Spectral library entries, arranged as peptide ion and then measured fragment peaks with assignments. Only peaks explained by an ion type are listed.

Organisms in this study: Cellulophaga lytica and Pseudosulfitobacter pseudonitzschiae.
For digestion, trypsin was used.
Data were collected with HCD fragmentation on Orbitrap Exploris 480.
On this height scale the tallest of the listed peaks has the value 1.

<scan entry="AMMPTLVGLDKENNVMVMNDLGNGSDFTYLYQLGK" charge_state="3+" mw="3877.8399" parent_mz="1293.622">
<x>104.053 129.102 136.076 147.113 175.090 181.097 186.124 199.108 203.085 203.121 204.134 231.116 292.130 317.219 334.126 343.160 361.117 405.214 411.261 428.251 445.278 460.186 581.369 608.341 627.296 645.311 721.425 726.371 744.380 757.876 798.894 801.399 807.409 872.927 873.431 884.490 922.468 985.540 1102.523 1132.607 1231.581 1247.625 1288.602 1334.667 1391.686 1505.735 1545.730 1562.751 1613.808 1675.835 1773.827</x>
<RelativeIntensity>0.330 0.289 0.085 0.115 0.382 0.120 0.102 0.119 0.589 0.099 0.643 0.125 0.092 0.605 0.171 0.084 0.278 0.099 0.271 0.265 0.681 0.144 0.116 1.000 0.178 0.308 0.647 0.128 0.424 0.157 0.142 0.095 0.301 0.117 0.161 0.431 0.085 0.338 0.107 0.274 0.094 0.253 0.091 0.203 0.438 0.201 0.107 0.547 0.111 0.131 0.145</RelativeIntensity>
<label>"imm. M" "y1-H2O" "imm. Y" "y1" "a2" "int. PT-H2O" "y2-H2O" "int. PT" "b2" "int. VM-CO" "y2" "int. VM" "int. YQ" "y3" "b3" "int. NDL" "int. MND" "int. LYQ" "int. PTLV" "y4-NH3" "y4" "int. VMND" "int. PTLVGL" "y5" "b6-H2O" "b6" "y6" "b7-H2O" "b7" "b14++" "b15-NH3++" "b8" "b15++" "b16++" "b16++ isotope" "y7" "b17++" "y8" "b20++" "y9" "y22-NH3++" "y10" "y23-NH3++" "y11" "y12" "y13" "y14-NH3" "y14" "b15" "y15" "y16-NH3"</label>
</scan>
Assignment confidence: 0.99

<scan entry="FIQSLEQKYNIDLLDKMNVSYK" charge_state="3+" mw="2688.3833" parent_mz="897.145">
<x>101.071 120.081 129.102 130.086 136.076 147.113 198.087 216.097 233.165 242.150 261.160 310.176 389.220 397.208 435.234 458.235 476.252 492.744 496.275 549.288 571.334 605.829 610.317 626.324 663.341 718.382 740.382 741.363 810.423 858.438 869.460 922.489 977.512 984.483 986.509 1042.043 1042.533 1051.040 1097.568 1107.584 1137.591 1142.103 1142.582 1151.094 1206.112 1206.616 1210.647 1215.126 1251.643 1325.677 1479.754 1552.808</x>
<RelativeIntensity>0.287 0.365 0.203 0.057 0.169 0.173 0.060 0.128 1.000 0.058 0.296 0.119 0.227 0.218 0.093 0.180 0.113 0.063 0.059 0.088 0.074 0.201 0.148 0.052 0.055 0.052 0.108 0.218 0.190 0.098 0.220 0.116 0.066 0.370 0.178 0.070 0.122 0.268 0.246 0.173 0.049 0.052 0.092 0.466 0.096 0.370 0.154 0.339 0.074 0.244 0.070 0.060</RelativeIntensity>
<label>"imm. Q" "imm. F" "y1-H2O" "y1-NH3" "imm. Y" "y1" "int. QS-H2O" "int. QS" "a2" "int. IQ" "b2" "y2" "b3" "y3" "y7++" "b4-H2O" "b4" "y8++" "y4" "y9++" "b5-H2O" "y10++" "y5" "b10++" "y11++" "b6" "b12++" "y6" "y20+++" "y14++" "y7" "y15++" "y16-H2O++" "y8" "y16++" "y17-H2O++" "y17-NH3++" "y17++" "y9" "y18++" "b9" "y19-H2O++" "y19-NH3++" "y19++" "y20-H2O++" "y20-NH3++" "y10" "y20++" "b10" "y11" "b12" "y13"</label>
</scan>
Assignment confidence: 0.90